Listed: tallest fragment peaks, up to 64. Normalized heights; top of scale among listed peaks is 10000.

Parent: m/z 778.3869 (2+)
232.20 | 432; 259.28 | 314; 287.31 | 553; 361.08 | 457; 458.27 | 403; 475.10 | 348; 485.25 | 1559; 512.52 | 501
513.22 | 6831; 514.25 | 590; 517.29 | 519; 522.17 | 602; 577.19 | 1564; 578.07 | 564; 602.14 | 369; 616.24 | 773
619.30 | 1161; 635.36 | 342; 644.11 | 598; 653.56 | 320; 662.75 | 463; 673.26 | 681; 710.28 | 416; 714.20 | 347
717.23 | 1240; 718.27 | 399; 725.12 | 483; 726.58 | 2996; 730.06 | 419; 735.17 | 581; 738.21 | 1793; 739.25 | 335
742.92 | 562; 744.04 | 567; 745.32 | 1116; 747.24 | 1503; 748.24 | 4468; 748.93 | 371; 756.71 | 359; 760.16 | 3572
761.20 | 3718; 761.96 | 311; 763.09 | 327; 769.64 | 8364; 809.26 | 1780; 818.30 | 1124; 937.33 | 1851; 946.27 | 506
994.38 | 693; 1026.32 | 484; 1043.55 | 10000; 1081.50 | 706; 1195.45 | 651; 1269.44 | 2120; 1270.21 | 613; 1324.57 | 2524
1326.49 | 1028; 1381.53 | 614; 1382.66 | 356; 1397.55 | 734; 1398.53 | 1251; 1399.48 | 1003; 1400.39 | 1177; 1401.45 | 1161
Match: [TMT6plex]-GPEPQAQGSNEGR
Certainty: very strong
Mods: a TMT 6/10/11-plex tag on the N-terminus; Elemental formula: C60[13C]4H103N20[15N]O24; Monoisotopic mass: 1554.7589 Da; Precursor error: +0.2 ppm; Explained intensity: 59%; Cleavages seen: 11 of 12; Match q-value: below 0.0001; Species: Mus musculus; Neutral mass: 1554.759 Da; Order not fixed by the main ion series: P2-E3
What each peak is: {"1043.55": "y10", "769.64": "precursor-H2O 2+", "513.22": "b3", "1324.57": "b11", "1269.44": "y12", "937.33": "b7", "738.21": "b5", "809.26": "b6", "485.25": "a3", "747.24": "y7", "619.30": "y6", "818.30": "y8", "1081.50": "b9", "994.38": "b8", "1195.45": "b10", "1381.53": "b12", "522.17": "y10 2+", "514.25": "b3 iso1", "287.31": "b1", "946.27": "y9", "1026.32": "y10-NH3", "361.08": "y3", "232.20": "y2", "710.28": "a5", "458.27": "y4-NH3", "602.14": "y6-NH3", "1382.66": "b12 iso1", "475.10": "y4", "635.36": "y12 2+", "739.25": "b5 iso1", "259.28": "a1"}

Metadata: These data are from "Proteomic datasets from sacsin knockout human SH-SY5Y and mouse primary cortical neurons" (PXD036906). The sample analysed here came from Mus musculus. Digestion was done with trypsin. Fragmented by CID. The fragment scans are low resolution (about ±0.5 m/z).